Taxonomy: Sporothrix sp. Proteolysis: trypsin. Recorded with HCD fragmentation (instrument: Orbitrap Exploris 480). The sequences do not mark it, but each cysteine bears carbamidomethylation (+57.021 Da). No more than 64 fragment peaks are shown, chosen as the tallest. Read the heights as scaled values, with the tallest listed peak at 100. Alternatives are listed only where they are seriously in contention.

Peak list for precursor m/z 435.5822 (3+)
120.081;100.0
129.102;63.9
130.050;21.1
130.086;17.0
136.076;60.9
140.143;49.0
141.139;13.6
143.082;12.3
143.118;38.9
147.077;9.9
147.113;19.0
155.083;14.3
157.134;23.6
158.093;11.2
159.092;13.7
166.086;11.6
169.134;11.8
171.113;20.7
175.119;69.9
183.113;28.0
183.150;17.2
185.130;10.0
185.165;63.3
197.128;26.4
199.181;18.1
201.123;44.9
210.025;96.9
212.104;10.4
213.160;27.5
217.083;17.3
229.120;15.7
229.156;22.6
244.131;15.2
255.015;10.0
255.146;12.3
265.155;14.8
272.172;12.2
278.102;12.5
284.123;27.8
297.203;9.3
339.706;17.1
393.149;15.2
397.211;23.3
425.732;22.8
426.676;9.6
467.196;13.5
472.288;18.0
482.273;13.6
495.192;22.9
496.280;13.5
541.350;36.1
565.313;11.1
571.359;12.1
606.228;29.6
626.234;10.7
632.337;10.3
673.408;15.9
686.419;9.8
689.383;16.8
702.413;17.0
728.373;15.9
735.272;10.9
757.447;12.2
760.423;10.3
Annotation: 158.093: y1-NH3+ | 175.119: y1+ | 201.123: a2+ | 229.120: b2+ | 255.146: y2-NH3+ | 272.172: y2+ | 339.706: y6++ | 425.732: y8++ | 482.273: y9++ | 541.350: y5+
Possible identities: {"EVLLN[Deamidated]GHGLVPR": 0.95}
Mods: deamidation on N5 | Chemical formula: C58H97N17O17 | Matched intensity: 17% | Bond coverage: 7 of 11 | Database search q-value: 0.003 | Neutral mass: 1303.725 Da